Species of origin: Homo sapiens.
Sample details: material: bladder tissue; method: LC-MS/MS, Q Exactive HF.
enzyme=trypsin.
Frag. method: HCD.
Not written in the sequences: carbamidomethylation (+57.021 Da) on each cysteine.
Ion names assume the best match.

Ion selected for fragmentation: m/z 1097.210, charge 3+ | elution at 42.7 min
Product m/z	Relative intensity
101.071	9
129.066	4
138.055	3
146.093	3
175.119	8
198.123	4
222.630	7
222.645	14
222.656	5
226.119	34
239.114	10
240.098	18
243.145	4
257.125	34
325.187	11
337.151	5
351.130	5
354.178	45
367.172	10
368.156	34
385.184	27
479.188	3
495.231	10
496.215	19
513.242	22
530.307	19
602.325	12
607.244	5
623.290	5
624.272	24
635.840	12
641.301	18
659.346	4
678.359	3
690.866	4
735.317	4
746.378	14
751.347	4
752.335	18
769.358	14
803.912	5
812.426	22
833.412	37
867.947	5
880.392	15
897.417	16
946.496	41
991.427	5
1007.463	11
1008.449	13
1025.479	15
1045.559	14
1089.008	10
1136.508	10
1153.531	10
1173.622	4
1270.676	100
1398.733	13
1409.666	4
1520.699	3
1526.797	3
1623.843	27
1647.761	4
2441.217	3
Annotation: 175.119 = y_1; 530.307 = y_5; 659.346 = y_6; 746.378 = y_7; 833.412 = y_8; 946.496 = y_9; 1045.559 = y_10; 1173.622 = y_11; 1270.676 = y_12; 635.840 = y_12^2; 1398.733 = y_13; 1526.797 = y_14; 1623.843 = y_15; 812.426 = y_15^2; 257.125 = b_2; 385.184 = b_3; 513.242 = b_4; 641.301 = b_5; 769.358 = b_6; 897.417 = b_7; 1025.479 = b_8; 1153.531 = b_9; 690.866 = y_13-18^2; 803.912 = y_15-17^2; 867.947 = y_16-17^2; 239.114 = b_2-18; 240.098 = b_2-17; 367.172 = b_3-18; 368.156 = b_3-17; 495.231 = b_4-18; 496.215 = b_4-17; 623.290 = b_5-18; 624.272 = b_5-17; 751.347 = b_6-18; 752.335 = b_6-17; 880.392 = b_7-17; 1007.463 = b_8-18; 1008.449 = b_8-17; 1136.508 = b_9-17; 1520.699 = b_12-17; 1647.761 = b_13-18; 101.071 = a_1; 198.123 = internal QP-28; 226.119 = internal QP; 325.187 = internal PQV; 354.178 = internal QQP; 678.359 = internal PQQPQV
Matches:
1. QQQQQQQQQQQQQPQQPQVLSSEGGQLR at M+1: 90%
Chemical formula: C133H218N48O50 | Calculated monoisotopic mass: 3287.5991 Da | Explained intensity: 89% | Cleavages seen: 20 of 27 | Neutral mass: 3288.608 Da (M+1 peak) | Residues the ladder does not order: G24-L27